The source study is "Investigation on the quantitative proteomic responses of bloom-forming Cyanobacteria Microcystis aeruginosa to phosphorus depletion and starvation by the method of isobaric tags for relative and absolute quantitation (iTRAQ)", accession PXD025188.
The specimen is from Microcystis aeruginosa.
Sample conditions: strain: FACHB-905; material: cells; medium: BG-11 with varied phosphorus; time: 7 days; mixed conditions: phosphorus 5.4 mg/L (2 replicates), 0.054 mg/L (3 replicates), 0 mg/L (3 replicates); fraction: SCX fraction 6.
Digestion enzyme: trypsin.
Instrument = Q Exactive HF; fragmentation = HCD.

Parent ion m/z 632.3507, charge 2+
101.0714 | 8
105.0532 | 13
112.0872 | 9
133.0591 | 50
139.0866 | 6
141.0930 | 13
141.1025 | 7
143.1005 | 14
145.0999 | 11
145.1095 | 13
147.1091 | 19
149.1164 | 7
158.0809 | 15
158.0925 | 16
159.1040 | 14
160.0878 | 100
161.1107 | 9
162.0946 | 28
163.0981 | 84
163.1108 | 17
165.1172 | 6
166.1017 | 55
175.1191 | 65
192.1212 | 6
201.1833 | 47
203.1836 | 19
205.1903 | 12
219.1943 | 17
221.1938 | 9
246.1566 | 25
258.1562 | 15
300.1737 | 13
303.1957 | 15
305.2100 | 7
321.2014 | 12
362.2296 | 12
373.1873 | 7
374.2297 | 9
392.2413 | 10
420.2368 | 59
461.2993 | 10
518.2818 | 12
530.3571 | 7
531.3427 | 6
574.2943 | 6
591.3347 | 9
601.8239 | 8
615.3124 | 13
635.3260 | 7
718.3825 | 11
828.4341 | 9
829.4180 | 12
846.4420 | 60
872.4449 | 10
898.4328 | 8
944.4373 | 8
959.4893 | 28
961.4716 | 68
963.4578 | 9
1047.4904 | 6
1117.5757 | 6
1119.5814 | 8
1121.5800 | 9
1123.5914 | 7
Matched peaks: 101.07 Q immonium; 112.09 R-NH3 immonium; 158.09 y1-NH3+; 175.12 y1+; 246.16 y2+; 305.21 cleaved tag; 392.24 b1+; 574.29 y5+; 591.33 b3+; 872.44 y8+
Top candidate: (+304.21)-SAQVAQEAR (confidence 0.90)
Mods: an iTRAQ 8-plex tag on the N-terminus
Monoisotopic mass: 1262.6886 Da
Mass error: -1.4 ppm
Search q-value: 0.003
Protein's organism: Microcystis aeruginosa